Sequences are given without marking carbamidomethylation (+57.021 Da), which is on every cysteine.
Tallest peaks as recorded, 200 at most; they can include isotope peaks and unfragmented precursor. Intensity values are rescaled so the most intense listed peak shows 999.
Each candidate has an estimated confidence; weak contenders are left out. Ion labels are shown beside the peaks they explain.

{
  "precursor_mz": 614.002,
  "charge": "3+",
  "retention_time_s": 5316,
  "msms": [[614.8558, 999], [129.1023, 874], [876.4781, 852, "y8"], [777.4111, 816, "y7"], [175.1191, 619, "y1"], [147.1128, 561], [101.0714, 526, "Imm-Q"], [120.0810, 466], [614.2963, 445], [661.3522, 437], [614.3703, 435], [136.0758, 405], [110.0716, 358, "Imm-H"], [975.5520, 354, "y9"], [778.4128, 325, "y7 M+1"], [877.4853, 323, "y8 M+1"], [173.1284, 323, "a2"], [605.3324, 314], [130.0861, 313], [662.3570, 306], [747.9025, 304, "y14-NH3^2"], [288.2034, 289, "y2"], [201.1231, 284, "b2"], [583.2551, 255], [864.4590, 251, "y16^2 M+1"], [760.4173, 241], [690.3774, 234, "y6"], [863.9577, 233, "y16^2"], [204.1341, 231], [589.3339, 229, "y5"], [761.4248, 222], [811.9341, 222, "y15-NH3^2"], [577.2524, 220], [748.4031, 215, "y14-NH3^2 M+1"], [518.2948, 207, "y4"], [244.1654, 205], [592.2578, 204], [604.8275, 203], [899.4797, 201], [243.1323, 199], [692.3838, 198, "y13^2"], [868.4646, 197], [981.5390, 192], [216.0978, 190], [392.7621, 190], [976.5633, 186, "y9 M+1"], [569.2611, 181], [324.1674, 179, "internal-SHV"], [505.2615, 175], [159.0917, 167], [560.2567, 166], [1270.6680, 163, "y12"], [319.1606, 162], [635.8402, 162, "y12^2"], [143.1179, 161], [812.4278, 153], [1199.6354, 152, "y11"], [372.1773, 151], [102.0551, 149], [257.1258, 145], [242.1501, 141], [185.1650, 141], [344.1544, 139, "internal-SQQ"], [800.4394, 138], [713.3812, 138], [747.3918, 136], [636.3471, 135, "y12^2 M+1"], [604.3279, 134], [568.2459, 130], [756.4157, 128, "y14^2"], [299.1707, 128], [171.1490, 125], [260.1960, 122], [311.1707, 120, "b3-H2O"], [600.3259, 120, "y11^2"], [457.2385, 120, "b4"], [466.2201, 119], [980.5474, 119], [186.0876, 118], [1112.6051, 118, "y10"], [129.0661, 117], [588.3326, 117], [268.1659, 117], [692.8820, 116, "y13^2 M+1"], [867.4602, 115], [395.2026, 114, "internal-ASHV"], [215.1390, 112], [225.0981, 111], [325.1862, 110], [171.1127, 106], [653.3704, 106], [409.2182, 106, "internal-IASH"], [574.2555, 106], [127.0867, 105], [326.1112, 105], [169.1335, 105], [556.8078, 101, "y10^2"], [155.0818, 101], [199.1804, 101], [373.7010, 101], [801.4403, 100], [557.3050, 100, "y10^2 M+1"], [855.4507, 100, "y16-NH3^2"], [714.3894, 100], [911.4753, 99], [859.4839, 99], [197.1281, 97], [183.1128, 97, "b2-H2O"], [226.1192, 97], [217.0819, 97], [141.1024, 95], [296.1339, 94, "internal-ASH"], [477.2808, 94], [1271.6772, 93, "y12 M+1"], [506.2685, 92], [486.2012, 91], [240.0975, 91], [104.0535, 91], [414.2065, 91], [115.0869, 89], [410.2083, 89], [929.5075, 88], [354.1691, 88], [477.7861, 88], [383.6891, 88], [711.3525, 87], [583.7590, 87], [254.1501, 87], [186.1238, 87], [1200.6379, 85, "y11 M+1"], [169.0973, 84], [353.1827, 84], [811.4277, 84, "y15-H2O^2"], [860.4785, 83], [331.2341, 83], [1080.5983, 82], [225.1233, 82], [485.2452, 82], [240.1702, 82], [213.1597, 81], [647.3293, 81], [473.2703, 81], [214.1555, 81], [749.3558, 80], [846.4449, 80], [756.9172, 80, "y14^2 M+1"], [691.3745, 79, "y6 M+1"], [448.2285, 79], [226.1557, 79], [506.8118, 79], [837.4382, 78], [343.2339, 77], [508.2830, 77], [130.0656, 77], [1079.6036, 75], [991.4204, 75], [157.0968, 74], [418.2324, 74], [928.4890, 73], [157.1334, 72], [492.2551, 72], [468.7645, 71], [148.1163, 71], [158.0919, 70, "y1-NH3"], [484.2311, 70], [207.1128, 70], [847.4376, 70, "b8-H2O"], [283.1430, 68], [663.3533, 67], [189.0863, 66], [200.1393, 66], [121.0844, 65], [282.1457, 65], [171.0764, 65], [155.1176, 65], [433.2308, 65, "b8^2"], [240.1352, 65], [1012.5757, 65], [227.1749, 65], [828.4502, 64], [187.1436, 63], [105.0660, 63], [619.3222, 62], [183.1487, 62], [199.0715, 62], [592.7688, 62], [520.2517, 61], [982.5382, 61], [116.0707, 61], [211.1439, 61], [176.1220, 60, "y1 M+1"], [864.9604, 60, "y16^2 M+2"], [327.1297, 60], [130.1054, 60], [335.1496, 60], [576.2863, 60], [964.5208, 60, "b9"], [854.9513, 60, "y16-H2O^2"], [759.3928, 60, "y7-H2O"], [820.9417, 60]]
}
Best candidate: LSQQIASHVVSTATQ[+0.9840]LR
Confidence: near certain, 98%
PTMs: deamidation on Q15
Matched intensity: 35%
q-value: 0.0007
Source protein: Reticulon-2 (Rtn2, O70622)
Location: 358-374
Neutral mass: 1838.984 Da
Order taken from the database: T14-Q15

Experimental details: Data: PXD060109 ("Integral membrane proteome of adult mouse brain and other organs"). Taxon: Mus musculus. Recorded for this sample: genotype: wild type; material: skeletal muscle; extract: integral membrane fraction (carbonate-extracted); time: adult. Cleaved with trypsin.